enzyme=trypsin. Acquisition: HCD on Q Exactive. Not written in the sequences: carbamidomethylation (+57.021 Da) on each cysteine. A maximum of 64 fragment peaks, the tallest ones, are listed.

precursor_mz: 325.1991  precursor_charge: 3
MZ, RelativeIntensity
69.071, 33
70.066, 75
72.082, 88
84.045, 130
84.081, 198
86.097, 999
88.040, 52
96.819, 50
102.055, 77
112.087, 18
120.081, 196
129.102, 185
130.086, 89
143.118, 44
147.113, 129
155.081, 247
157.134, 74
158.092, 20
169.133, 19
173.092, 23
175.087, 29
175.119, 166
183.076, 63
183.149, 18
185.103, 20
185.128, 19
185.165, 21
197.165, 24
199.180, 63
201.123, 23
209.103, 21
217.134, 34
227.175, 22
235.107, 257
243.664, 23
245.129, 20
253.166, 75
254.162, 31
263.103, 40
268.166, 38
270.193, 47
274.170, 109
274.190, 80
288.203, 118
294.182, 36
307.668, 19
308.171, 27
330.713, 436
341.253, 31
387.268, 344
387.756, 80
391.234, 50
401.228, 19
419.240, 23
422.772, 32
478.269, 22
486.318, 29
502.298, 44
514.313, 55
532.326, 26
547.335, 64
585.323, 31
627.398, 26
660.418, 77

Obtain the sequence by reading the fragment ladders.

The precursor is at m/z 325.1991, its charge is 3+, and its neutral mass is 972.575 Da.

Starting from water plus a proton (19.018), the y series reads from the C-terminus:
y1 147.113: +128.095 = K
y2 294.182: +147.069 = F
y3 391.234: +97.052 = P
y4 547.335: +156.101 = R
y5 660.418: +113.083 = L/I
Gap from the last y ion to MH+: 313.16 = unidentified residues

These steps get as far as [313.16 Da]LRPFK, leaving the gaps open. L = Leu or Ile.

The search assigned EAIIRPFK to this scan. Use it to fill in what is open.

Gap 313.16 -> EAI (313.164)
Whole peptide: calculated 972.576 Da, measured 972.575.

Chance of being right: 99%
Fragment ions:
y1 +K 147.113
y2 +F 294.182
y3 +P 391.234
y4 +R 547.335
y4++ 274.170
y5 +I 660.418
y5++ 330.713
y7++ +AI 422.772
y1-H2O 129.102
y1-NH3 130.086
b2-H2O 183.076
a1 102.055
a2 173.092
int. AI-CO 157.134
int. AI 185.128
int. II-CO 199.180
int. PF-CO 217.134
int. II 227.175
int. PF 245.129
int. RP 254.162
int. IR 270.193
int. RPF 401.228
int. IRPF 514.313
imm(P) 70.066
imm(E-H2O) 84.045
imm(K-NH3) 84.081
imm(L/I) 86.097
imm(R-NH3) 112.087
imm(F) 120.081